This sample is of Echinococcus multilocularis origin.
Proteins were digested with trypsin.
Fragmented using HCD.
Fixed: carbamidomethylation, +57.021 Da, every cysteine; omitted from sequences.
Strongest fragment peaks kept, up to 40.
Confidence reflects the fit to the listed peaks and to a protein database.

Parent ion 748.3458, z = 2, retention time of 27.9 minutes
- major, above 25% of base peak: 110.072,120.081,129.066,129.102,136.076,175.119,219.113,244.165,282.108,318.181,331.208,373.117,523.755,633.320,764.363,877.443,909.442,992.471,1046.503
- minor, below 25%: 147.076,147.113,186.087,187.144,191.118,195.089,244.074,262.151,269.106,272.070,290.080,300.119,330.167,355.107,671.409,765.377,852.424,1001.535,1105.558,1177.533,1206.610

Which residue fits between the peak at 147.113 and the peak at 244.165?
Observed difference: 97.052. Matching residue: proline (P). Residue mass: 97.053.

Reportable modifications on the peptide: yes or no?
No modifications to list.

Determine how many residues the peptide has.
Length: 13 residues.

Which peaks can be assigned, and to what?
147.11 is y1 +K; 244.17 is y2 +P; 633.32 is y6; 764.36 is y7 +M; 877.44 is y8 +I; 992.47 is y9 +D; 1105.56 is y10 +L; 1206.61 is y11 +T; 290.08 is b2 +EC; 129.10 is y1-H2O; 272.07 is b2-H2O; 373.12 is b3-H2O; 330.17 is int. TLD

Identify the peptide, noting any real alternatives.
ECTLDIMNTSSPK (high)
Further peaks fit a co-eluting peptide: FAVMHGSFATDGVR/2 at m/z 747.86, with 175.12 is y1; 219.11 is b2; 318.18 is b3; 331.21 is y3; 852.42 is y8; 909.44 is y9; 1046.50 is y10